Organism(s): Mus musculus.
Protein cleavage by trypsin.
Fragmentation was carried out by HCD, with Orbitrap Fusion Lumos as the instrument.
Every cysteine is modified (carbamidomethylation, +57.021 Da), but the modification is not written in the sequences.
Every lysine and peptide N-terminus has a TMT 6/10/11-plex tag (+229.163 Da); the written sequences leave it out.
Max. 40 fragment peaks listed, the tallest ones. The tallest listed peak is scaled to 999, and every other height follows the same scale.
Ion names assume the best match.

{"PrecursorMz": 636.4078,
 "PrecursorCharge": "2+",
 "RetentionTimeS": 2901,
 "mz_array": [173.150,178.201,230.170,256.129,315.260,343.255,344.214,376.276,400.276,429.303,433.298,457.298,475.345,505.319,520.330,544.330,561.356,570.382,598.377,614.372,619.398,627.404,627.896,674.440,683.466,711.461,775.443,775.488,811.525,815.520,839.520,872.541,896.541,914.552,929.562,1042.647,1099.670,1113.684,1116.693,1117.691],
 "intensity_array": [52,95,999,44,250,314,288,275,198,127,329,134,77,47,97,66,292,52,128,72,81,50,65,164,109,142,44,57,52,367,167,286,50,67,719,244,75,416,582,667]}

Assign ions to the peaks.
mz,ion
376.276,y1
433.298,y2
561.356,y3
674.440,y4
775.488,y5
872.541,y6
929.562,y7
343.255,b1
400.276,b2
598.377,b4
711.461,b5
839.520,b6
896.541,b7
544.330,y3-NH3
315.260,a1
570.382,a4
683.466,a5
811.525,a6
627.404,precursor-H2O++
627.896,precursor-NH3++
256.129,int. GPT
230.170,cleaved tag

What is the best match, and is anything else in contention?
LGPTLQGK
Estimated confidence: 0.99
Alternative assignments: none

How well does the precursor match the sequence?
Calculated m/z: 636.4080; error: -0.3 ppm.

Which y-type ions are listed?
y1, y2, y3, y4, y5, y6 and y7.